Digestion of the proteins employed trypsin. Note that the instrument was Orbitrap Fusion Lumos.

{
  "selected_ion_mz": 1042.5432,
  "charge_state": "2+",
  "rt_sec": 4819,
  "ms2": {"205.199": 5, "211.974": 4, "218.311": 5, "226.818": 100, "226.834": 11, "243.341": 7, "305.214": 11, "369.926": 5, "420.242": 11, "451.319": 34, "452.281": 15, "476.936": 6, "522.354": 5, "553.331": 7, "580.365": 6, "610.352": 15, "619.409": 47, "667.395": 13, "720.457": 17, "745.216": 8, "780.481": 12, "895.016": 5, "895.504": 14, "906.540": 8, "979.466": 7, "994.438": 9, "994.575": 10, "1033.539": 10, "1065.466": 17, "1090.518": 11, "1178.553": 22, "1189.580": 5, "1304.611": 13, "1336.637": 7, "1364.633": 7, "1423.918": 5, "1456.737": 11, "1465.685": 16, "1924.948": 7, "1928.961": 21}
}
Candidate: [TMTpro]-FTGW[Oxidation]YDVDLSEK[TMTpro], fair, 70%
Fragment matches: 451.319 y1, 580.365 y2, 667.395 y3, 780.481 y4, 895.504 y5, 994.575 y6, 452.281 b1, 553.331 b2, 610.352 b3, 1090.518 b6, 1189.580 b7, 1304.611 b8, 1456.737 y9-H2O, 1033.539 p-H2O 2+, 305.214 tag ion